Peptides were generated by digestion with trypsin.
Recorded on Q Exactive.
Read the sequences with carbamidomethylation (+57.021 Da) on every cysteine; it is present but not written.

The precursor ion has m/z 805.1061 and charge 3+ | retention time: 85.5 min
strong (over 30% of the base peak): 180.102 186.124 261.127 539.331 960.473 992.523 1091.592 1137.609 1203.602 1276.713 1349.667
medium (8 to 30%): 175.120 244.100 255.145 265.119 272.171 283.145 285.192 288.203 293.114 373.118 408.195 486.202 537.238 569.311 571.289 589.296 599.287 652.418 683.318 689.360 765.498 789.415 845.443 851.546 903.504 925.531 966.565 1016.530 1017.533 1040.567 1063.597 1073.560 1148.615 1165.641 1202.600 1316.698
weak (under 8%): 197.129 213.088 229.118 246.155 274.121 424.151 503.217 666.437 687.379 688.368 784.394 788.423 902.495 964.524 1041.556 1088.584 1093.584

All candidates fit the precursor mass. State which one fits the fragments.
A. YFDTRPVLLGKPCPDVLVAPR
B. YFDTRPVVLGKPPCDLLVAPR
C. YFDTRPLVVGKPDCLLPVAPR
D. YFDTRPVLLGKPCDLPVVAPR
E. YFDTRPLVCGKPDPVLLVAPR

Chosen: C (YFDTRPLVVGKPDCLLPVAPR). In terms of matched b and y ions, the counts are 4 for A, 10 for B, 15 for C, 4 for D and 4 for E.

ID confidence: 0.99
Annotated peaks: 539.331 -> y5; 1137.609 -> y10; 1276.713 -> b11; 186.124 -> internal-GK; 1091.592 -> b9; 992.523 -> b8; 652.418 -> y6; 1148.615 -> b10; 569.311 -> y10++; 925.531 -> y8; 283.145 -> a2; 1040.567 -> y9; 765.498 -> y7; 373.118 -> internal-PDC; 175.120 -> y1; 272.171 -> y2; 599.287 -> internal-PDCLL; 683.318 -> b5; 255.145 -> y2-NH3; 486.202 -> internal-PDCL; 285.192 -> internal-VGK; 1063.597 -> a9; 213.088 -> internal-PD; 964.524 -> a8; 197.129 -> internal-PV; 687.379 -> b12++; 274.121 -> internal-CL